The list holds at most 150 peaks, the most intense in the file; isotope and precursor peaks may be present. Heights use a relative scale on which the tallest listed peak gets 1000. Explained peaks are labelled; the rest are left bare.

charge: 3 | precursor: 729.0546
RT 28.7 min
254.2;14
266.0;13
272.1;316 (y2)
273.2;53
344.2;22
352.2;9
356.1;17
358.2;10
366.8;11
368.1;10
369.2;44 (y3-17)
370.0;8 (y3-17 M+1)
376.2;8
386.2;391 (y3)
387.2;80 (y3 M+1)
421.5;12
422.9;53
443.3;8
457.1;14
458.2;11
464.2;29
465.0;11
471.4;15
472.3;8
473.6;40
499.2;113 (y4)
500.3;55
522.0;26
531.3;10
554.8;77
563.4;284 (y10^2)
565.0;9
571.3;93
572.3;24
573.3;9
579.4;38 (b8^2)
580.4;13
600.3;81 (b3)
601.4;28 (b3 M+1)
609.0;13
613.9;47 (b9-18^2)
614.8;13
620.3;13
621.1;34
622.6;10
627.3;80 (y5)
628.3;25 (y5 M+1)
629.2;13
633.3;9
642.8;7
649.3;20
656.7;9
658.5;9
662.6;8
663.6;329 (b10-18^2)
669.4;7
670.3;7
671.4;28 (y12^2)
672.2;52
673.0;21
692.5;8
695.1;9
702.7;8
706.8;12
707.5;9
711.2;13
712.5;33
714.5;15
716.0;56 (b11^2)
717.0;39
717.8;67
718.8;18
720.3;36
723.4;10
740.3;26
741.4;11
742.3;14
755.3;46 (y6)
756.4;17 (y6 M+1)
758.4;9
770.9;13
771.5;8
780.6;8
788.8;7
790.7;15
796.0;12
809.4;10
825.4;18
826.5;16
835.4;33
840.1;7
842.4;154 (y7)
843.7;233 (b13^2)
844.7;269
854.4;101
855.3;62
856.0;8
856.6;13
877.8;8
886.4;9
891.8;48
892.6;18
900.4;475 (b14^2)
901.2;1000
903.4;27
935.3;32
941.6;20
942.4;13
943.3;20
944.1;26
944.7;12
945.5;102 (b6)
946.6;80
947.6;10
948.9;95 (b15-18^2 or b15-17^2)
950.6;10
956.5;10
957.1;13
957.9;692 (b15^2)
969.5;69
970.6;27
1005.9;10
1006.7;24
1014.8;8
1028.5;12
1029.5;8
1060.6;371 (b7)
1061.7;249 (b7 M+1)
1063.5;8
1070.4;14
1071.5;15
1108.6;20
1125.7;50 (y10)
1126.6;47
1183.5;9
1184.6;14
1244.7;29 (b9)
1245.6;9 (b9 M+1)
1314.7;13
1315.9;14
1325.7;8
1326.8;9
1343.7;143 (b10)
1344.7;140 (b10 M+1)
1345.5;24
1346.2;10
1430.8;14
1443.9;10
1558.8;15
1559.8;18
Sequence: [TMT6plex]-QLEMLTDPSVSQQINPR (99%)
Mods: a TMT 6/10/11-plex tag on the N-terminus
Elemental formula: C90[13C]4H158N25[15N]O31S
Calculated monoisotopic mass: 2184.1412 Da
Share of listed intensity explained: 57%
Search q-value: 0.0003

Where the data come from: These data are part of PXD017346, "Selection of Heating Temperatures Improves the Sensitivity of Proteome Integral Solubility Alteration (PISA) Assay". Biological source: Homo sapiens. Digestion of the proteins employed trypsin. Measured on Orbitrap Fusion (CID). Fragment masses are of low resolution, good to about 0.5 m/z.